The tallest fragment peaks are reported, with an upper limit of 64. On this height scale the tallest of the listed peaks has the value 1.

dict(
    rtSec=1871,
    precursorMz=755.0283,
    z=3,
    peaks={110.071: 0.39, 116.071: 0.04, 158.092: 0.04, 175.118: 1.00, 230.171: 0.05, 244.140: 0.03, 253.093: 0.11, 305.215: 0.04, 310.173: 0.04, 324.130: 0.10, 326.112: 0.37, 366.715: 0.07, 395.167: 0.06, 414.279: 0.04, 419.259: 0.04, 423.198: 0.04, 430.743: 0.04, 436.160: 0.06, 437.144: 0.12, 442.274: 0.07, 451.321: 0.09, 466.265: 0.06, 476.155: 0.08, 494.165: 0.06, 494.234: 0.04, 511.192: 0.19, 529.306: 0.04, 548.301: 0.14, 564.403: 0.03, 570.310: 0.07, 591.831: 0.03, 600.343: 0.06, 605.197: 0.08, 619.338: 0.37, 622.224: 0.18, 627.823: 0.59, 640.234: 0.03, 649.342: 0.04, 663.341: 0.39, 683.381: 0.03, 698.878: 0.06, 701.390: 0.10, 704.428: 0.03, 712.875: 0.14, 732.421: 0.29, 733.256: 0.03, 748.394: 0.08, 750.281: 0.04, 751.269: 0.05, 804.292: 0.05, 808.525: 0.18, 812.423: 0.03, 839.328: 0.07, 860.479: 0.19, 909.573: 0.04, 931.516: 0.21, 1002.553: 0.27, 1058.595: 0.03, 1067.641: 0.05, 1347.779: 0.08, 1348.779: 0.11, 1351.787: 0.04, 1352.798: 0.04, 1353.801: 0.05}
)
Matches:
* [TMTpro]-NEAIQAAHDAVAQEGQC[Trioxidation]R, 0.90
Modifications: a TMTpro tag on the N-terminus and trioxidation on C17; Molecular formula: C84[13C]7H148N28[15N]2O35S; Monoisotopic mass: 2262.0620 Da; Mass error: +0.5 ppm; Share of listed intensity explained: 76%; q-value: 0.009; Source protein: Ubiquitin carboxyl-terminal hydrolase isozyme L1 (UCHL1, P09936); Residues: 136-153; Taxon: Homo sapiens; Precursor neutral mass: 2262.063 Da
Fragment ions:
y1+ 175.118
b9++ 627.823
imm. H 110.071
b10++ 663.341
b3+ 619.338
y2+ 326.112
b4+ 732.421
b7+ 1002.553
b6+ 931.516
y4+ 511.192
b5+ 860.479
y5-H2O+ 622.224
b2+ 548.301
b11++ 712.875
y3-NH3+ 437.144
internal-HD 253.093
internal-AHD 324.130
b12++ 748.394
y7+ 839.328
b8++ 570.310
y4-NH3+ 494.165
y3-H2O+ 436.160
internal-AAHD 395.167
y6-NH3+ 751.269
intact tag 305.215
internal-HDAV 423.198
y6-H2O+ 750.281
b1+ 419.259
y1-NH3+ 158.092
b13++ 812.423
a4+ 704.428
y5+ 640.234

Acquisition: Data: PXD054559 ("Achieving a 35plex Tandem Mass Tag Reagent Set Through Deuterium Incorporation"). Sample origin: Homo sapiens. Sample details: material: cells. Proteolytic enzyme: trypsin. Tandem mass spectra were obtained by HCD.